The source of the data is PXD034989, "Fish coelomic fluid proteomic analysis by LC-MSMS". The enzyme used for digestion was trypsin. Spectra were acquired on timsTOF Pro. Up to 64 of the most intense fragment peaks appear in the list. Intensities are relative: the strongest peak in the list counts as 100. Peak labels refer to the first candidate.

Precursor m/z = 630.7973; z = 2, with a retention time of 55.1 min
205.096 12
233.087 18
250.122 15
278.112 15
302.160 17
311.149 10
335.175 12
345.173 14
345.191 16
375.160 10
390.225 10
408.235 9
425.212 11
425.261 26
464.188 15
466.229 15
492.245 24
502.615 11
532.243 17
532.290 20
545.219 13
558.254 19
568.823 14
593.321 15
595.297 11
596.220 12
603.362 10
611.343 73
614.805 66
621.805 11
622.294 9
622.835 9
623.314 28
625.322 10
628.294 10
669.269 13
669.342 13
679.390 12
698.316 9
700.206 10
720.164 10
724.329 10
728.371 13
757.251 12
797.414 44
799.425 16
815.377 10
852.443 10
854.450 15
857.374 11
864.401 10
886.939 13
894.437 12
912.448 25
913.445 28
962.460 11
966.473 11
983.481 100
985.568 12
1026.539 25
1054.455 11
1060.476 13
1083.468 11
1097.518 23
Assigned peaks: {"y7": 983.481, "y4": 611.343, "y5": 797.414, "y6+i": 913.445, "y3": 425.261, "y6": 912.448, "y7(2+)": 492.245, "y8": 1097.518, "a2": 250.122, "b2": 278.112, "y6-H2O": 894.437, "y3-NH3": 408.235, "parent-NH3(2+)": 622.294}
Candidate sequences:
1. YNADWWHLR - 99%
Modifications: none; Molecular formula: C60H77N17O14; Intensity explained: 36%; Bond coverage: 6 of 8; Neutral mass: 1259.580 Da